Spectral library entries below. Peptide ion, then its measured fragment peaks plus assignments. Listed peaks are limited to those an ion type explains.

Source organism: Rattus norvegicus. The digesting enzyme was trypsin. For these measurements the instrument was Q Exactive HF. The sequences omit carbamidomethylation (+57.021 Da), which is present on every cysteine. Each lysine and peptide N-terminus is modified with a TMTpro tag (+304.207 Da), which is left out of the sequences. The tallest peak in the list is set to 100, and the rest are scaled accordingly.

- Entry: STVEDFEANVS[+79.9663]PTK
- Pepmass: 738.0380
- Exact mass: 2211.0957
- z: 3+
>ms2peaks
mz=120.08, ab=55, ann=F immonium
mz=186.09, ab=3, ann=int AN
mz=186.12, ab=2, ann=int NV-CO
mz=214.12, ab=1, ann=int NV
mz=217.08, ab=1, ann=int ED-CO
mz=227.07, ab=3, ann=int ED-H2O
mz=235.11, ab=5, ann=int DF-CO
mz=245.08, ab=6, ann=int ED
mz=249.12, ab=1, ann=int FE-CO
mz=263.10, ab=2, ann=int DF
mz=277.12, ab=8, ann=int FE
mz=305.21, ab=4, ann=intact tag
mz=344.14, ab=1, ann=int VED
mz=374.13, ab=1, ann=int EDF-H2O
mz=392.14, ab=4, ann=int EDF
mz=392.25, ab=4, ann=b1
mz=451.32, ab=21, ann=y1
mz=475.28, ab=3, ann=b2-H2O
mz=493.29, ab=13, ann=b2
mz=534.36, ab=5, ann=y2-H2O
mz=552.37, ab=20, ann=y2
mz=564.37, ab=4, ann=a3
mz=574.35, ab=4, ann=b3-H2O
mz=592.36, ab=29, ann=b3
mz=631.41, ab=2, ann=y3-H2O
mz=649.42, ab=46, ann=y3
mz=693.41, ab=2, ann=a4
mz=718.44, ab=40, ann=y4-H3PO4
mz=721.40, ab=26, ann=b4
mz=798.41, ab=4, ann=y4-H2O
mz=816.42, ab=4, ann=y4
mz=817.51, ab=19, ann=y5-H3PO4
mz=818.42, ab=5, ann=b5-H2O
mz=836.43, ab=100, ann=b5
mz=931.55, ab=6, ann=y6-H3PO4
mz=955.50, ab=5, ann=a6
mz=965.49, ab=3, ann=b6-H2O
mz=983.50, ab=27, ann=b6
mz=1002.59, ab=5, ann=y7-H3PO4
mz=1084.55, ab=4, ann=a7
mz=1094.53, ab=2, ann=b7-H2O
mz=1112.54, ab=24, ann=b7
mz=1165.57, ab=2, ann=b8-H2O
mz=1183.58, ab=11, ann=b8
mz=1269.62, ab=1, ann=a9
mz=1279.60, ab=1, ann=b9-H2O
mz=1297.62, ab=7, ann=b9
mz=1396.68, ab=3, ann=b10
mz=1465.71, ab=1, ann=b11-H3PO4
//
Estimated confidence: near certain

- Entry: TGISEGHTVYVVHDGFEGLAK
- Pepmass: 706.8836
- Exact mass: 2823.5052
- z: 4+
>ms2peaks
mz=110.07, ab=100, ann=H immonium
mz=120.08, ab=8, ann=F immonium
mz=136.08, ab=91, ann=Y immonium
mz=167.09, ab=5, ann=int GH-CO
mz=195.09, ab=3, ann=int GH
mz=201.12, ab=3, ann=int IS
mz=239.11, ab=4, ann=int HT
mz=242.15, ab=3, ann=int GLA
mz=253.09, ab=7, ann=int HD
mz=305.21, ab=9, ann=intact tag
mz=352.16, ab=3, ann=int VHD
mz=406.26, ab=4, ann=b1
mz=451.32, ab=56, ann=y1
mz=463.28, ab=5, ann=b2
mz=522.36, ab=75, ann=y2
mz=548.37, ab=5, ann=a3
mz=562.30, ab=3, ann=b13^3
mz=576.37, ab=10, ann=b3
mz=635.44, ab=10, ann=y3
mz=663.40, ab=7, ann=b4
mz=692.46, ab=33, ann=y4
mz=774.43, ab=10, ann=b12^2
mz=792.44, ab=15, ann=b5
mz=821.50, ab=16, ann=y5
mz=849.46, ab=36, ann=b6
mz=958.53, ab=18, ann=a7
mz=968.57, ab=3, ann=y6
mz=986.52, ab=18, ann=b7
mz=1025.60, ab=11, ann=y7
mz=1059.57, ab=6, ann=a8
mz=1069.56, ab=20, ann=b8-H2O
mz=1087.57, ab=34, ann=b8
mz=1140.62, ab=12, ann=y8
mz=1168.63, ab=25, ann=b9-H2O
mz=1186.64, ab=20, ann=b9
mz=1277.68, ab=13, ann=y9
mz=1321.71, ab=4, ann=a10
mz=1331.68, ab=10, ann=b10-H2O
mz=1349.70, ab=34, ann=b10
mz=1420.77, ab=5, ann=a11
mz=1430.76, ab=9, ann=b11-H2O
mz=1448.77, ab=29, ann=b11
mz=1529.83, ab=7, ann=b12-H2O
mz=1638.88, ab=4, ann=y12
mz=1781.91, ab=8, ann=b14-H2O
mz=1799.92, ab=20, ann=b14
mz=1856.94, ab=19, ann=b15
mz=1976.02, ab=15, ann=a16
mz=2004.01, ab=4, ann=b16
mz=2115.05, ab=4, ann=b17-H2O
mz=2133.05, ab=8, ann=b17
mz=2172.07, ab=8, ann=b18-H2O
mz=2190.07, ab=12, ann=b18
//
Estimated confidence: near certain